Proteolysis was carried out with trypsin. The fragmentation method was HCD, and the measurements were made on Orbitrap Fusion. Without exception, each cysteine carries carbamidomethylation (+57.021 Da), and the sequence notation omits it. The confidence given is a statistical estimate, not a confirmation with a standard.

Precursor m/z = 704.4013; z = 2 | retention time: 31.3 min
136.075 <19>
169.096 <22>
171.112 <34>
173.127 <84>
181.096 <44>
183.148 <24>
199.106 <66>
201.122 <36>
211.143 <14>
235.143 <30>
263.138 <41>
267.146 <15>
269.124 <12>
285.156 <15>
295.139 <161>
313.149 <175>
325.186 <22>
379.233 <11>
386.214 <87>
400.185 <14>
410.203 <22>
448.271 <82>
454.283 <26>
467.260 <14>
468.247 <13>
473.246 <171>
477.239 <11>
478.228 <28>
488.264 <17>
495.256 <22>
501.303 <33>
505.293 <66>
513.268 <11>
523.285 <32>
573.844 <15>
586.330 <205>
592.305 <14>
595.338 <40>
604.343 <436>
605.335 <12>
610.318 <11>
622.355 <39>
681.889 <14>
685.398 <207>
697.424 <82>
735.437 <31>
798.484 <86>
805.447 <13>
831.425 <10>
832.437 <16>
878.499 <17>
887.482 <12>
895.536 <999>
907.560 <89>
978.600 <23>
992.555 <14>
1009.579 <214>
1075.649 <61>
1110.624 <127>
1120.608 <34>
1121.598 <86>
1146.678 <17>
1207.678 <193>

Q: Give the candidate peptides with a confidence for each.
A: SLPTNPIVLSPGGR, 99%

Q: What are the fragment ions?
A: [(895.536, "y9"), (604.343, "y12²⁺"), (1009.579, "y10"), (685.398, "y7"), (586.330, "y6"), (1207.678, "y12"), (313.149, "internal PTN"), (473.246, "y5"), (295.139, "internal PTN-H2O"), (1110.624, "y11"), (386.214, "y4"), (798.484, "y8"), (173.127, "a2"), (448.271, "y9²⁺"), (505.293, "y10²⁺"), (199.106, "internal PT"), (181.096, "internal PT-H2O"), (595.338, "y12-H2O²⁺"), (622.355, "internal PTNPIV"), (201.122, "b2"), (171.112, "internal PT-CO"), (523.285, "internal PTNPI"), (183.148, "internal LP-CO"), (410.203, "internal PTNP"), (325.186, "internal NPI"), (495.256, "b5-H2O"), (211.143, "internal LP"), (992.555, "y10-NH3"), (592.305, "b6-H2O"), (805.447, "b8-NH3"), (513.268, "b5"), (610.318, "b6")]

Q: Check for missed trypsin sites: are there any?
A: No, none.

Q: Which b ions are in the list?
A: b2, b5 and b6.

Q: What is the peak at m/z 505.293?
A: The peak at m/z 505.293 is the ion y10²⁺, which here means the last 10 residues (NPIVLSPGGR), charge 2+.

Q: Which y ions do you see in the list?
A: y4, y5, y6, y7, y8, y9, y10, y11 and y12.